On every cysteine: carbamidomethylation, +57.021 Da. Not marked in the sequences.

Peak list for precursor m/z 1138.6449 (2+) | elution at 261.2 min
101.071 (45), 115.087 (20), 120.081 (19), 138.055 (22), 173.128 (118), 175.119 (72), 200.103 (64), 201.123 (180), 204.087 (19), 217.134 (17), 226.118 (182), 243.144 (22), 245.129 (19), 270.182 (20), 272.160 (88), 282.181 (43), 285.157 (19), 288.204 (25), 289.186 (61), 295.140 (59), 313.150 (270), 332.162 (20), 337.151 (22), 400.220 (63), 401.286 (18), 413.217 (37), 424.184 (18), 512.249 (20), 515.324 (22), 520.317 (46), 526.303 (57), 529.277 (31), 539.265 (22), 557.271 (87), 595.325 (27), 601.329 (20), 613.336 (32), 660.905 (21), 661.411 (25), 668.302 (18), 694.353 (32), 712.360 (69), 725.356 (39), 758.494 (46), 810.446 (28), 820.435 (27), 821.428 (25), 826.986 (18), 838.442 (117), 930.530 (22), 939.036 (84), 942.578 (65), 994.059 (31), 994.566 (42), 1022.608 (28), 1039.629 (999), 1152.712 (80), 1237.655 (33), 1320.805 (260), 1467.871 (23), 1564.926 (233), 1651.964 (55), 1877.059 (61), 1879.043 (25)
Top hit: SLAQPQSPFPALPPSPLFLIR
Certainty: almost certain, 99%
Calculated monoisotopic mass: 2275.2729 Da; Precursor mass error: +1.0 ppm; Share of listed intensity explained: 83%; Neutral mass: 2275.275 Da
Fragment ions: 175.119 (y1 +R), 288.204 (y2 +I), 401.286 (y3 +L), 758.494 (y6 +PLF), 942.578 (y8 +PS), 1039.629 (y9 +P), 1152.712 (y10 +L), 1320.805 (y12 +PA), 660.905 (y12 2+), 1467.871 (y13 +F), 1564.926 (y14 +P), 1651.964 (y15 +S), 1877.059 (y17 +PQ), 939.036 (y17 2+), 201.123 (b2 +SL), 272.160 (b3 +A), 400.220 (b4 +Q), 712.360 (b7 +PQS), 1237.655 (b12), 1022.608 (y9-NH3), 930.530 (y17-NH3 2+), 994.059 (y18-H2O 2+), 694.353 (b7-H2O), 173.128 (a2), 200.103 (int(AQ)), 217.134 (int(PF-CO)), 226.118 (int(QP)), 245.129 (int(PF)), 282.181 (int(PAL)), 295.140 (int(PQS-H2O)), 313.150 (int(PQS)), 332.162 (int(SPF)), 413.217 (int(PFPA)), 526.303 (int(PFPAL)), 557.271 (int(PQSPF)), 101.071 (Q immonium), 120.081 (F immonium), 661.411 (y12 2+ 13C), 994.566 (y18-H2O 2+ 13C)

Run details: Sample: Homo sapiens. Sample details: material: ejaculated spermatozoa. The protease here was trypsin. Fragmentation technique: HCD.